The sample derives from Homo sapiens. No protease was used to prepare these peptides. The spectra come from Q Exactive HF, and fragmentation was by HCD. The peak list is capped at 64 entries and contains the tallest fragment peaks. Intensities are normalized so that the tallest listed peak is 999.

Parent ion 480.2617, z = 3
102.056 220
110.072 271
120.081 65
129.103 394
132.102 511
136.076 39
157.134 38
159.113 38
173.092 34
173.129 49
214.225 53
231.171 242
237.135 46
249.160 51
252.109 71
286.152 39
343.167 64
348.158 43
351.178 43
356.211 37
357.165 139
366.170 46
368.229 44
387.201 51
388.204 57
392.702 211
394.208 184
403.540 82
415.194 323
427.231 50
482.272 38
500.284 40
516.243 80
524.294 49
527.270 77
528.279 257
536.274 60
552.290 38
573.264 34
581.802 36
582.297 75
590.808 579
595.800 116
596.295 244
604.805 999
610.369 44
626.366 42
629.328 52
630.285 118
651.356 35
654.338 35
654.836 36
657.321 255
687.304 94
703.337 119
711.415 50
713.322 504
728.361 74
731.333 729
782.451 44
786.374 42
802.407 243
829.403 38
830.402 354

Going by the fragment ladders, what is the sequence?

The 3+ precursor at m/z 480.2617 corresponds to a neutral mass of 1437.763 Da.

The y ions, taken from the C-terminus, build up from water plus a proton (19.018):
y1 132.102: +113.084 = L/I
y2 231.171: +99.069 = V
y3 368.229: +137.058 = H
y4 482.272: +114.043 = N
y5 610.369: +128.097 = K
y6 711.415: +101.046 = T
y7 782.451: +71.036 = A
Delta mass, final y ion to intact peptide (MH+): 656.32 = a gap that this step does not resolve

From the N-terminus, the b series, with one proton (1.007) as its origin:
b2 286.152: +285.145 = possibly E + R, or V + W
b3 415.194: +129.042 = E
b4 528.279: +113.085 = L/I
b5 657.321: +129.042 = E
b6 728.361: +71.040 = A
b7 829.403: +101.042 = T

Putting the steps together: [285.145 Da]ELEATKNHVL. This is not a full sequence. I and L are not distinguished.

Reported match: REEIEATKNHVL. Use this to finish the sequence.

RE weighs 285.144, for the gap of 285.145.
The peptide's calculated mass is 1437.758 Da.

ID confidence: 99%
Annotated peaks: 604.805: b10^2+, 132.102: y1, 415.194: b3, 110.072: Imm-H, 528.279: b4, 657.321: b5, 596.295: b10-NH3^2+, 231.171: y2, 102.056: Imm-E, 595.800: b10-H2O^2+, 527.270: b9-H2O^2+, 728.361: b6, 252.109: internal NH, 536.274: b9^2+, 629.328: a5, 387.201: a3, 711.415: y6, 237.135: internal HV, 610.369: y5, 782.451: y7, 368.229: y3, 351.178: internal NHV, 500.284: a4, 286.152: b2, 829.403: b7, 482.272: y4, 356.211: y6^2+, 654.836: b11^2+ 13C, 654.338: b11^2+, 173.092: internal AT
Probably mixed in: RETEGGTVL/2 at m/z 481.25, with 516.243: b4, 573.264: b5, 630.285: b6, 731.333: b7, 830.402: b8